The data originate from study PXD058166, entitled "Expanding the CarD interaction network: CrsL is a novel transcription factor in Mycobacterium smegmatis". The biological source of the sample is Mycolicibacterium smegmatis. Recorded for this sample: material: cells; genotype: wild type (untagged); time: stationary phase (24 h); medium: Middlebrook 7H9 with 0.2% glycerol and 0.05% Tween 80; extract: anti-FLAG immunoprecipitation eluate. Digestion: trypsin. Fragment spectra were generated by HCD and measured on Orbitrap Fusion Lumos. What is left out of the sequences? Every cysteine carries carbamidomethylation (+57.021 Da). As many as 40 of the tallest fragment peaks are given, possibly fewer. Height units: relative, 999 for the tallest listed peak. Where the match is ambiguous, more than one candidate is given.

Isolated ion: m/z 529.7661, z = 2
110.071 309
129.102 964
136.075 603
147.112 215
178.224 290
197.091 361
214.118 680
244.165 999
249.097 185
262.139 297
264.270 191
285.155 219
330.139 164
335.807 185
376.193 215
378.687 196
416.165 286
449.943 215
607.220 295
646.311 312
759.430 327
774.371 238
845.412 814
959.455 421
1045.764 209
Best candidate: VNAQESWPK
Confidence: 0.99
Competing matches: n/a
Mass error: -1.5 ppm
Stretches of unproven order: E5-W7
Matched peaks: y1-18 (129.10) | y1 (147.11) | b2-17 (197.09) | b2 (214.12) | y2 (244.17) | b3 (285.16) | y6-18(2+) (378.69) | y5 (646.31) | y6 (774.37) | y7 (845.41) | y8 (959.46)